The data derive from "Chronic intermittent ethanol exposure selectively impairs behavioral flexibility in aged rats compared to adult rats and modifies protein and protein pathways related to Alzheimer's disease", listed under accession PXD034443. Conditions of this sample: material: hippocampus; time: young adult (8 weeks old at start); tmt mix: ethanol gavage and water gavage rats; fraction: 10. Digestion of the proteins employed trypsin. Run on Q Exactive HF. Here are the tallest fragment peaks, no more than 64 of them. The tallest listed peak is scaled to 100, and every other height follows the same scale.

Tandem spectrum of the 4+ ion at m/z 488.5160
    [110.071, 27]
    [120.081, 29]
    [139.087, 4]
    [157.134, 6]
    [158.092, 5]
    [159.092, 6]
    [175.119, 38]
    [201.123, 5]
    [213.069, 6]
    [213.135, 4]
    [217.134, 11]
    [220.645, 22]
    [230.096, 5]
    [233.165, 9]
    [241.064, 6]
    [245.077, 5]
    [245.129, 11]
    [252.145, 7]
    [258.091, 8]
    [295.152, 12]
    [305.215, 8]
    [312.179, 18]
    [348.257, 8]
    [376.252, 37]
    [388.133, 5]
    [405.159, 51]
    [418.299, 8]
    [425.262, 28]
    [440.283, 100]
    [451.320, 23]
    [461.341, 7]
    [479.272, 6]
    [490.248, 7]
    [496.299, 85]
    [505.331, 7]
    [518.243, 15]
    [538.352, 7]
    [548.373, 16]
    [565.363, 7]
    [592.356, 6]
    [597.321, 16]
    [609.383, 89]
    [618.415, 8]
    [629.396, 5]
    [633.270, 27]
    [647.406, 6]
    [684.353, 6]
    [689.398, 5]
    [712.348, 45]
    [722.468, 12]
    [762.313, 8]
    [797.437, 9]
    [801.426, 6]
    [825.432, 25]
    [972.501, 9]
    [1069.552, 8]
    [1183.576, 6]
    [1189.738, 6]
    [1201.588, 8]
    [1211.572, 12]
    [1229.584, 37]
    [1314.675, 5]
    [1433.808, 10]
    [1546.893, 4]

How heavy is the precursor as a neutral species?
The calculation (m/z − 1.00728) × 4 returns 1950.035 Da.

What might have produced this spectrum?
[+304.2071]-C[+57.0215]PFIDEYILALHR (99%)

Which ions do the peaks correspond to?
110.07 is Imm-H | 120.08 is Imm-F | 158.09 is y1-NH3 | 175.12 is y1 | 213.14 is y3++ | 295.15 is y2-NH3 | 305.22 is whole tag | 312.18 is y2 | 425.26 is y3 | 479.27 is y4-NH3 | 496.30 is y4 | 592.36 is y5-NH3 | 609.38 is y5 | 722.47 is y6 | 1201.59 is a7 | 1211.57 is b7-H2O | 1229.58 is b7